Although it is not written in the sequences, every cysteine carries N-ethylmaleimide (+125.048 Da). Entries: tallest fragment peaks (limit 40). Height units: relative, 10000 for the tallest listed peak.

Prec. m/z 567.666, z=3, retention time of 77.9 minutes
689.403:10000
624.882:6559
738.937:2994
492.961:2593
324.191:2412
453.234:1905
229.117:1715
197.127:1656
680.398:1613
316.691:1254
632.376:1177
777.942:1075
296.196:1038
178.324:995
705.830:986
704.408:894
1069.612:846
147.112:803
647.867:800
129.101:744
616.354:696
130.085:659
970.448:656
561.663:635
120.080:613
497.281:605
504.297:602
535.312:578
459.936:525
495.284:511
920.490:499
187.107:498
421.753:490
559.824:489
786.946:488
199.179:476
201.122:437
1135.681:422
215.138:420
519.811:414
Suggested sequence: [Glu->pyro-Glu]-ELVELPLRHPQLFK
Confidence in the match: medium
Observed mass: 1699.976 Da
Interpreted peaks:
120.080 Imm-F
129.101 y1-H2O+
130.085 y1-NH3+
147.112 y1+
197.127 a2+
201.122 VE-CO internal
229.117 VE internal
296.196 a3+
316.691 y5++
324.191 b3+
453.234 b4+
459.936 y11+++
492.961 y12+++
519.811 y8++
535.312 b9++
559.824 y9-NH3++
561.663 prec-H2O+++
624.882 y10++
632.376 y5+
647.867 b11++
680.398 y11-H2O++
689.403 y11++
704.408 b12++
738.937 y12++
777.942 b13++
1069.612 b9+
1135.681 y9+

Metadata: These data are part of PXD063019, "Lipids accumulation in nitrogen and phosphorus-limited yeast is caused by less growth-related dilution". Species in the dataset: Yarrowia lipolytica and Rhodotorula toruloides. Conditions of this sample: strain: IFO0880; material: cells; method: label-free data-dependent acquisition, Orbitrap Fusion Lumos. Digestion of the proteins employed trypsin. Spectra were acquired by HCD fragmentation.